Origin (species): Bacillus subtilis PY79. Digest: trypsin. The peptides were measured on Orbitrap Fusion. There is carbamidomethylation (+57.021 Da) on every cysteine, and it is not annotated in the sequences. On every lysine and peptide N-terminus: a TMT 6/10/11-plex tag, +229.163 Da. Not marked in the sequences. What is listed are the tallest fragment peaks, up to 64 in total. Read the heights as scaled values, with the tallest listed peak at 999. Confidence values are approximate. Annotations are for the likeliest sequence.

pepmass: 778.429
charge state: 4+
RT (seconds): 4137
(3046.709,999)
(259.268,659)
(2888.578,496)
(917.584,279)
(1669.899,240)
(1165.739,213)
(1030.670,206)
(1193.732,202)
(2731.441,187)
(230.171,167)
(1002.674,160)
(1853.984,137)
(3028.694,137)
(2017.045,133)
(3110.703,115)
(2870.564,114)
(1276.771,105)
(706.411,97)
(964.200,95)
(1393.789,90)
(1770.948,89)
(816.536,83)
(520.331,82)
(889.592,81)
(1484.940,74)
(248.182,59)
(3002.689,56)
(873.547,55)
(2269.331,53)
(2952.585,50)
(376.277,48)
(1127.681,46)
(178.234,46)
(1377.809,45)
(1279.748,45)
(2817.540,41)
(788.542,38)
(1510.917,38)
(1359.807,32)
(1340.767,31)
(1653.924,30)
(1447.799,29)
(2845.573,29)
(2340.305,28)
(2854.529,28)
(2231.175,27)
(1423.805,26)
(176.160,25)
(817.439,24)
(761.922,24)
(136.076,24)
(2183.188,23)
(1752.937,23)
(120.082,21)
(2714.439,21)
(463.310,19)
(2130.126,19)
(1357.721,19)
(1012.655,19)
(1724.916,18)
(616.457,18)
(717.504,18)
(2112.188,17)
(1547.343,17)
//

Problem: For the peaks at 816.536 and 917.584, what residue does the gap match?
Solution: Peak-to-peak difference 101.048; matches threonine (T), residue mass 101.048.

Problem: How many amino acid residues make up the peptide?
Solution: 19 residues in total.

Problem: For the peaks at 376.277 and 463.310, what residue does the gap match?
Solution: The gap equals 87.033 and corresponds to serine (S), which has a residue mass of 87.032.

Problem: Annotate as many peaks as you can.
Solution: y1 +K 376.277 | y2 +S 463.310 | y3 +G 520.331 | y4 +W 706.411 | y7 +SKE 1279.748 | y8 +N 1393.789 | y9(2+) +E 761.922 | y10 +F 1669.899 | y11 +T 1770.948 | b4 816.536 | b5 +T 917.584 | b6 +I 1030.670 | b7 +Y 1193.732 | b8 +M(+15.99) 1340.767 | y5-H2O 817.439 | y11-H2O 1752.937 | y12-CH4SO 1853.984 | y13-CH4SO 2017.045 | y14-CH4SO 2130.126 | y15-CH4SO 2231.175 | b6-H2O 1012.655 | b8-CH4SO 1276.771 | b9-H2O 1423.805 | b11-CH4SO 1653.924 | a2 616.457 | a3 717.504 | a4 788.542 | a5 889.592 | a6 1002.674 | a7 1165.739 | prec 3110.703 | F immonium 120.082 | Y immonium 136.076 | cleaved tag 230.171

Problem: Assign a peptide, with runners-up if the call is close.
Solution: GKTATIYM(+15.99)TFENSKEWGSK
ID confidence: near certain

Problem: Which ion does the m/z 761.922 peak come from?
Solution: The peak at m/z 761.922 is the ion y9(2+), which here means the last 9 residues (ENSKEWGSK), charge 2+.

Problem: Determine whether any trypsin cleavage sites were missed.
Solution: Missed sites: 2, after K2 and K14.

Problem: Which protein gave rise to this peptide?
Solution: Spore coat protein GerQ (gerQ, P39620), residues 108 to 126.